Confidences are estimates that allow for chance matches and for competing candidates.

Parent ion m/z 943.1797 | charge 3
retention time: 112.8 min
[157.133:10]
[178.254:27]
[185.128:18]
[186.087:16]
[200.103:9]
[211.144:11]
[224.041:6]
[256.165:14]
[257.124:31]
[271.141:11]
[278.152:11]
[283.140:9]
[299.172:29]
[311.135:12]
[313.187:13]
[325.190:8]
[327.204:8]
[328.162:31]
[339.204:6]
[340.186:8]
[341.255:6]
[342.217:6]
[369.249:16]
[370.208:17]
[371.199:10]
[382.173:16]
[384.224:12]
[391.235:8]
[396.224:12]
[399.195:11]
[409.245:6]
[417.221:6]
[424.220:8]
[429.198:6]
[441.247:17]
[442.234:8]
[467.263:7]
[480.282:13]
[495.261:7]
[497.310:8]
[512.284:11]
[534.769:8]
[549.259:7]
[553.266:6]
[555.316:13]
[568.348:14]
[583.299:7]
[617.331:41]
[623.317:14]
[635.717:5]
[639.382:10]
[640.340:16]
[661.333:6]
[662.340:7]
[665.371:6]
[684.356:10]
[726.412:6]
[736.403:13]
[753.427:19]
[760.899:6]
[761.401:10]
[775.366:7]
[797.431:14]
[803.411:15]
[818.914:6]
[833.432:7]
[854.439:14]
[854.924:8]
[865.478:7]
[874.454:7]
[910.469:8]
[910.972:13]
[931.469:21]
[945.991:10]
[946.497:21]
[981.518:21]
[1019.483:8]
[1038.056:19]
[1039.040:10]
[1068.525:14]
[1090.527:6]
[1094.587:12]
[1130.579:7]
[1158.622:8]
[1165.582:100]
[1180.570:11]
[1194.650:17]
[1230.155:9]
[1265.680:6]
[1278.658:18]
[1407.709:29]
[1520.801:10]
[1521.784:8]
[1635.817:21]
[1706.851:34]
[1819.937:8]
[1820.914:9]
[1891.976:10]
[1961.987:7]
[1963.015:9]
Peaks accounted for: 278.152 -> y2 +MK; 391.235 -> y3 +L; 617.331 -> y5 +PE; 803.411 -> y6 +W; 874.454 -> y7 +A; 931.469 -> y8 +G; 1068.525 -> y9 +H; 534.769 -> y9^2+; 1165.582 -> y10 +P; 583.299 -> y10^2+; 1278.658 -> y11 +L; 1407.709 -> y12 +E; 1520.801 -> y13 +I; 760.899 -> y13^2+; 1635.817 -> y14 +D; 1706.851 -> y15 +A; 1819.937 -> y16 +I; 910.469 -> y16^2+; 945.991 -> y17^2+ +A; 1961.987 -> y18 +A; 981.518 -> y18^2+; 1038.056 -> y19^2+ +I; 1094.587 -> y20^2+ +L; 1158.622 -> y21^2+ +Q; 185.128 -> b2 +IA; 299.172 -> b3 +N; 370.208 -> b4 +A; 441.247 -> b5 +A; 512.284 -> b6 +A; 640.340 -> b7 +Q; 753.427 -> b8 +L; 424.220 -> b5-17; 495.261 -> b6-17; 623.317 -> b7-17; 736.403 -> b8-17; 157.133 -> a2; 186.087 -> internal AN; 200.103 -> internal AQ; 211.144 -> internal LP; 256.165 -> internal IAA; 257.124 -> internal ANA; 271.141 -> internal AAQ; 313.187 -> internal AQL; 327.204 -> internal AAIA; 328.162 -> internal ANAA; 340.186 -> internal ELP; 369.249 -> internal LIAA; 384.224 -> internal AAQL; 429.198 -> internal ADIE; 549.259 -> internal PHGAW; 761.401 -> y13^2+ M+1; 910.972 -> y16^2+ M+1; 946.497 -> y17^2+ M+1
Suggested sequence: IANAAAQLIAAIADIELPHGAWPELMK [0.99]
Chemical formula: C129H207N33O36S
Calculated mass: 2826.5102 Da
Error: +2.5 ppm
Bond coverage: 23 of 26
Order not shown by the fragments: I1-A2, P23-E24, M26-K27

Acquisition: Recorded for this sample: organism: Saccharomyces cerevisiae. The proteins had been digested by trypsin. Fragmentation = HCD.